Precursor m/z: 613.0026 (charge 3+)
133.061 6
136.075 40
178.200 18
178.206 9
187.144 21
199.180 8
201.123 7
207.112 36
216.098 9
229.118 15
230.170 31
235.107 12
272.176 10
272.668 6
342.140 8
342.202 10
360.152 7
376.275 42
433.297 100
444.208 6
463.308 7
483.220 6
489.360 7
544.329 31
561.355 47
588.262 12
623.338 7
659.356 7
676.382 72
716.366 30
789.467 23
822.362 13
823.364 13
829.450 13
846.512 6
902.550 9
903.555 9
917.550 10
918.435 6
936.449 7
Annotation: y1 +K[+229.1629] at 376.28; y2 +G at 433.30; y3 +Q at 561.36; y4 +D at 676.38; y5 +I at 789.47; y6 +L at 902.55; b2 +AY at 235.11; b8 at 822.36; y3-NH3 at 544.33; y3-NH3²⁺ at 272.67; y4-NH3 at 659.36; a2 at 207.11; internal-ID-CO at 201.12; internal-SQ at 216.10; internal-ID at 229.12; internal-IDI at 342.20; internal-SGSQ at 360.15; internal-SQID at 444.21; immonium Y at 136.08; whole tag at 230.17; b8 iso1 at 823.36; y6 iso1 at 903.56
Peptide call: AYSGSQIDILIDQGK[+229.1629] [confident]
Modified residues: a TMT 6/10/11-plex tag on K15 | Calculated monoisotopic mass: 1835.9832 Da | Mass error: +1.5 ppm | Matched intensity: 74% | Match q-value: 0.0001 | Protein match: S-formylglutathione hydrolase (Esd, Q9R0P3) | Residues: 210-224 | Organism: Mus musculus | Precursor neutral mass: 1835.986 Da

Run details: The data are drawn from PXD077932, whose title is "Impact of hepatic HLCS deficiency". Sample: Mus musculus. Digestion enzyme: trypsin. For these measurements the instrument was Orbitrap Fusion Lumos and fragmentation was done by HCD.